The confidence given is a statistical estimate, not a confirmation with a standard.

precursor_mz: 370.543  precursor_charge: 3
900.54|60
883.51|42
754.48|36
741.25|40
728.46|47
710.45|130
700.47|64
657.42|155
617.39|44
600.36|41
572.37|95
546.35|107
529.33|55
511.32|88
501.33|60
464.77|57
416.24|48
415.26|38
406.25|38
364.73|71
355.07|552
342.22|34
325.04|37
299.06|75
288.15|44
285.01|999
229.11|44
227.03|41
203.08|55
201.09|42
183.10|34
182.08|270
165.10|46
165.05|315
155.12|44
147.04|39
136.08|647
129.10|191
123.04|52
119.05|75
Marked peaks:
182.08,y1
288.15,b2
416.24,b3
529.33,b4
657.42,b5
728.46,b6
364.73,b6++
464.77,b8++
511.32,b4-H2O
710.45,b6-H2O
501.33,a4
700.47,a6
136.08,imm. Y
Leading candidate: RMKLKAEAY
Confidence in the match: confident, 99%
Close rivals: nothing close
Chemical formula: C49H84N14O13S; Calculated monoisotopic mass: 1108.6063 Da; Matched intensity: 35%; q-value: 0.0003; Protein: Flotillin-2 (FLOT2, Q14254); Position in protein: 340-348; Species: Homo sapiens; Observed mass: 1108.607 Da; Residues the ladder does not order: R1-M2, E7-A8

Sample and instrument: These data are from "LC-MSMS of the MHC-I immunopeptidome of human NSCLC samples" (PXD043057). The sample comes from Homo sapiens. Sample conditions: material: lung tumor tissue; clinical group: non-small cell lung carcinoma; extract: MHC class I immunoprecipitation (W6/32), eluted peptides. Was there a digestion step? No, the peptides were measured without protease treatment. For these measurements the instrument was orbitrap.